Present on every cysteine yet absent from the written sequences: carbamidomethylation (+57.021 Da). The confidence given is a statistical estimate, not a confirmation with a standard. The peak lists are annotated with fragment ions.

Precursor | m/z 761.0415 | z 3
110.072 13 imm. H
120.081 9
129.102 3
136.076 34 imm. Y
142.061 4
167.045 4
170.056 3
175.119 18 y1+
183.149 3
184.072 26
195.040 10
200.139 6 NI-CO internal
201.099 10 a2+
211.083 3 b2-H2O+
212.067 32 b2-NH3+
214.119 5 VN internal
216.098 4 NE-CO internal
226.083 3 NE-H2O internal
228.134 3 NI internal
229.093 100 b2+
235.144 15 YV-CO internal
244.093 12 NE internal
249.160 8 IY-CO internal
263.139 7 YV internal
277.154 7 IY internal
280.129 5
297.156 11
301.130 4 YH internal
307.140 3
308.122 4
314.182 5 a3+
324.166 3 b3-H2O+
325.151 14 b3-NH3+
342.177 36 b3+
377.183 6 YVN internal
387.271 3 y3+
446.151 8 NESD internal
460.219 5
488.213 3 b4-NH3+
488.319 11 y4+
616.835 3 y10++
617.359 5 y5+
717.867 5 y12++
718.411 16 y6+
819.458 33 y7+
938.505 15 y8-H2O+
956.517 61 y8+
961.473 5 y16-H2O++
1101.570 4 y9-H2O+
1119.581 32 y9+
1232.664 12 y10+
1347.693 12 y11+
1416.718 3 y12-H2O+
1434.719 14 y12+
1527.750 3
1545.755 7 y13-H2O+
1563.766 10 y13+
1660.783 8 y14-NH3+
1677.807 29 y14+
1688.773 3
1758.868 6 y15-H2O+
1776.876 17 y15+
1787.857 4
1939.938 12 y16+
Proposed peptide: NNIYVNESDLYHTTETLVR
Estimated confidence: 0.99
Mods: none
Formula: C99H153N27O35
Calculated monoisotopic mass: 2280.1022 Da
Precursor error: +0.2 ppm
Share of listed intensity explained: 87%
Cleavages seen: 16 of 18
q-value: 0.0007
Measured neutral mass: 2280.103 Da
Residues the ladder does not order: L17-V18

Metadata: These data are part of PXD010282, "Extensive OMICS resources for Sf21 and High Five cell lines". The study's record names Spodoptera frugiperda and Trichoplusia ni. Recorded for this sample: strain: Sf21; material: cells; extract: tryptic peptides, high pH reversed-phase prefractionated; method: MaxQuant Andromeda peak list, HCD FTMS. Proteolysis: trypsin. Fragment peaks have been charge-reduced to 1+ wherever their charge could be determined.